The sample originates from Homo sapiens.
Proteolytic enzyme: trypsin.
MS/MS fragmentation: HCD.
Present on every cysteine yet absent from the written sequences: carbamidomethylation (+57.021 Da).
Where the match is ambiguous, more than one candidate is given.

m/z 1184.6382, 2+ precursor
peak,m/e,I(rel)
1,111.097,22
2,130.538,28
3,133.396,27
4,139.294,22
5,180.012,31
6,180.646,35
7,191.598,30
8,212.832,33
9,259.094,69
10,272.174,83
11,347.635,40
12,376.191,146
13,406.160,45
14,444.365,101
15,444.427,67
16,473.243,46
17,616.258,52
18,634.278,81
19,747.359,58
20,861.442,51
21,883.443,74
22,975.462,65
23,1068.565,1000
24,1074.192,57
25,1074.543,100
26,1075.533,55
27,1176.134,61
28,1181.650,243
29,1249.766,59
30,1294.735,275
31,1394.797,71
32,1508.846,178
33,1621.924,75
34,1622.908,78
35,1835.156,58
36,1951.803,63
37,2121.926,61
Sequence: EEFLDLLDVLLPHAQTYVPR
ID confidence: high
Runners-up: none close
PTMs: none
Chemical formula: C110H170N26O32
Share of listed intensity explained: 70%
Cleavages seen: 10 of 19
Protein's organism: Homo sapiens
Observed mass: 2367.262 Da
Interpreted peaks:
y2: 272.174
y9: 1068.565
y10: 1181.650
y11: 1294.735
y13: 1508.846
y14: 1621.924
b2: 259.094
b3: 406.160
b5: 634.278
b6: 747.359
b8: 975.462
b9: 1074.543
b5-H2O: 616.258
parent-NH3(2+): 1176.134
FLD internal: 376.191